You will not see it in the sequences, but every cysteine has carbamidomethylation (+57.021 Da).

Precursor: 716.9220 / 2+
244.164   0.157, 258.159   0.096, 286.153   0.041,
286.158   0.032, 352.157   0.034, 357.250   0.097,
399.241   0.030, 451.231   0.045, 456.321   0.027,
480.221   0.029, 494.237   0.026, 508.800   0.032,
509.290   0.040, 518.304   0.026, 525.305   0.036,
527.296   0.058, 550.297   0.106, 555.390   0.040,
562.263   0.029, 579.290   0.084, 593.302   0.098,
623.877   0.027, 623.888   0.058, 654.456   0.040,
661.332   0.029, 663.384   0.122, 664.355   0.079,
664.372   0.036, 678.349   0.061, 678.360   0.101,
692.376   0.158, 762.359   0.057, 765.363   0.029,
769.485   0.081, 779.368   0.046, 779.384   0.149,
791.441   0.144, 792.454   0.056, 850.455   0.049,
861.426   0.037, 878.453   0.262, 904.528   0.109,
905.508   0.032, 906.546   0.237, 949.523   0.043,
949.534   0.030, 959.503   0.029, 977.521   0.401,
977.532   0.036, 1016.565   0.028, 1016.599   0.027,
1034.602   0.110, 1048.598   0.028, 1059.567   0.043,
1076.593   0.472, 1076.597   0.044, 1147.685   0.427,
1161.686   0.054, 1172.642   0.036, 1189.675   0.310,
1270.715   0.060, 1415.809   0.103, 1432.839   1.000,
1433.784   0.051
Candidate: WVIQHDVVVIPK, 99%
PTMs: none
Formula: C69H109N17O16
Theoretical neutral mass: 1431.8238 Da
Mass error: +3.9 ppm
Bond coverage: 10 of 11
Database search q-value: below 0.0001
Precursor neutral mass: 1431.829 Da
Stretches of unproven order: P11-K12
Marked peaks:
  244.164 y2
  258.159 a2
  286.153 b2
  357.250 y3
  399.241 b3
  451.231 internal HDVV
  456.321 y4
  480.221 internal QHDV
  494.237 internal IQHD
  508.800 y9-H2O^2+
  509.290 b4-H2O
  527.296 b4
  555.390 y5
  623.877 y11^2+
  654.456 y6
  664.355 b5
  762.359 b6-NH3
  769.485 y7
  779.384 b6
  850.455 a7
  861.426 b7-NH3
  878.453 b7
  906.546 y8
  949.523 a8
  959.503 b8-H2O
  977.521 b8
  1016.599 y9-H2O
  1034.602 y9
  1048.598 a9
  1059.567 b9-NH3
  1076.593 b9
  1147.685 y10
  1161.686 a10
  1172.642 b10-NH3
  1189.675 b10
  1432.839 precursor

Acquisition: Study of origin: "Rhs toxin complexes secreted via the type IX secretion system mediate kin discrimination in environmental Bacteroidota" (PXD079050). The biological material was derived from Chryseobacterium nematophagum. The proteins had been digested by trypsin. The peptides were measured on timsTOF HT.